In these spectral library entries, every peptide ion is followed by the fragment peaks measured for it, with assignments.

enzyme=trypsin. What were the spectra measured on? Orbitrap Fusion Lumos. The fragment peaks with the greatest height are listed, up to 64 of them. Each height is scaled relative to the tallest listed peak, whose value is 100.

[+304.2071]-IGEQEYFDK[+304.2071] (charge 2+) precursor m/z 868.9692
226.819 60
230.170 32
232.177 5
233.186 4
305.214 32 intact tag
376.250 4
388.289 9
390.303 25 a1
418.299 53 b1
434.256 4
444.172 4 int(GEQE)
451.320 61 y1
475.322 8 b2
477.133 4
565.295 5
566.348 23 y2
576.367 10 a3
604.362 28 b3
608.340 8
621.382 4
693.409 4
699.931 4
704.429 4 a4
713.416 29 y3
713.933 11
732.422 20 b4
745.479 4
819.483 21
833.466 8 a5
854.927 7
855.018 8
860.457 12 parent-17(2+)
861.463 40 b5
876.479 27 y4
966.555 4
987.498 4
996.534 8 a6
1005.524 18 y5
1019.526 7
1020.523 12
1024.525 28 b6
1116.551 7 y6-17
1131.499 6
1133.574 9 y6
1143.602 4 a7
1163.665 4
1164.525 5
1171.597 16 b7
1262.619 6 y7
1286.624 37 b8
1304.635 6
1319.640 38 y8
1335.628 4
1414.678 4
1432.727 10
1507.767 13
1563.798 7
1564.795 9
1575.807 29
1576.778 10
1577.789 33
1579.807 42
1581.814 100
1610.817 4
Est. probability: 99%

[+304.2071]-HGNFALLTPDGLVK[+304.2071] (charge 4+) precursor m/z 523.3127
136.075 12
213.087 10 int(PD)
215.139 3 int(LT)
226.821 31
230.170 5
243.406 2
245.741 2
270.108 24 int(PDG)
305.214 8 intact tag
307.171 21 b3(2+)
337.186 8
355.197 7
356.701 4
366.708 20
380.706 51 b4(2+)
383.192 4 int(PDGL)
416.224 98 b5(2+)
442.272 6 b1
451.319 100 y1
452.283 10
458.770 9
468.276 15
472.766 56 b6(2+)
517.272 7
529.308 14 b7(2+)
541.296 8
550.386 42 y2
560.370 6
570.826 15 b8-18(2+)
579.832 8 b8(2+)
580.358 10
613.337 7 b3
615.345 39
622.383 3
623.388 3
630.356 7
631.360 9
653.379 5
705.379 3 b11-18(2+)
707.437 6
720.494 3 y4
743.427 12
745.420 3
760.405 6 b4
797.486 3
803.444 3 a5
823.463 4
824.468 6
825.479 9
831.438 13 b5
944.525 13 b6
1057.615 4 b7
1140.653 5 b8-18
1155.939 3
1156.085 3
Est. probability: 99%

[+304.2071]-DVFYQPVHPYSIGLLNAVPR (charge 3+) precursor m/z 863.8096
110.071 23 immonium H
136.075 10 immonium Y
169.133 3
226.813 3
226.829 5
233.128 3 int(PY-28)
235.119 4 int(HP)
255.144 3 y2-17
261.123 2 int(PY)
265.129 2
272.171 6 y2
292.129 5 int(YQ)
306.192 2
334.187 5 int(PVH)
348.155 2 int(PYS)
380.171 3
415.224 7
420.241 8 b1
423.738 2
479.253 3
519.309 11 b2
527.780 2
556.318 3 y5
631.846 4
638.381 2 a3
645.843 11 b8(2+)
650.373 2 y12(2+)
665.374 2
666.378 36 b3
669.402 4 y6
709.898 14 y13-18(2+)
718.903 6 y13(2+)
775.901 2 b10(2+)
782.484 3 y7
801.449 3 a4
816.964 5 y15(2+)
829.441 24 b4
839.508 12 y8
846.464 3
904.469 3 b13(2+)
929.505 6 a5
952.593 5 y9
956.498 3
957.499 53 b5
961.016 3 b14(2+)
1028.577 2
1039.624 15 y10
1054.555 5 b6
1074.573 2 b16(2+)
1085.592 2 y19(2+)
1125.622 5 a7
1135.556 2
1153.620 22 b7
1202.687 12 y11
1215.646 3
1217.153 2
1217.653 5
1281.727 2 y12-18
1282.712 2 y12-17
1290.674 2 b8
1299.740 100 y12
1436.799 15 y13
1535.873 2 y14
1632.921 13 y15
Est. probability: 99%